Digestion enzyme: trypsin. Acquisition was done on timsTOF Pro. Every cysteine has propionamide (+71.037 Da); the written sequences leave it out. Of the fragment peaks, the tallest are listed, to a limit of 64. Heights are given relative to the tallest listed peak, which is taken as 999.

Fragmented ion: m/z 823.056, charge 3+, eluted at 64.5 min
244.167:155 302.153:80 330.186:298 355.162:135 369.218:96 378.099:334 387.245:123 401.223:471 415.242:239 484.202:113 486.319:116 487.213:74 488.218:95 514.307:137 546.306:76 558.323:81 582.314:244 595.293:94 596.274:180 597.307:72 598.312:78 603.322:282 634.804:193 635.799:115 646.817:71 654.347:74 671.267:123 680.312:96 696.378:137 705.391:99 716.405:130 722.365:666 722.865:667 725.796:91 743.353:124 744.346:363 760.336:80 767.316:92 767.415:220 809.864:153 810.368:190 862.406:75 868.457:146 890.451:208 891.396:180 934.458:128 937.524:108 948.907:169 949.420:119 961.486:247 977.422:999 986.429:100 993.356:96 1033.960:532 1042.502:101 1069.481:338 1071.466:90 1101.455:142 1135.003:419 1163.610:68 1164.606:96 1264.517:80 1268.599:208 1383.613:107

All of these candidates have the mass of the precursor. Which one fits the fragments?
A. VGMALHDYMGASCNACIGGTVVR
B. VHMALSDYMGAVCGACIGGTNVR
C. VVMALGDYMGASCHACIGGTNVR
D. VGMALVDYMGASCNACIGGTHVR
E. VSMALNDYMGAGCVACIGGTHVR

C

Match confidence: confident, 99%
Explained peaks: 546.306 [y5], 603.322 [y6 +G], 716.405 [y7 +I], 890.451 [y8 +C], 961.486 [y9 +A], 680.312 [y12++ +SCH], 744.346 [y14++ +GA], 809.864 [y15++ +M], 891.396 [y16++ +Y], 948.907 [y17++ +D], 977.422 [y18++ +G], 1033.960 [y19++ +L], 1069.481 [y20++ +A], 1135.003 [y21++ +M], 330.186 [b3 +VVM], 401.223 [b4 +A], 514.307 [b5 +L], 302.153 [internal-VMA], 810.368 [y15++ iso1]
Probably mixed in: M(ox)DDPECYFNSLPK (2+), giving 244.167 [y2], 378.099 [b3], 558.323 [y5], 705.391 [y6], 868.457 [y7], 1042.502 [y8], 1268.599 [y10]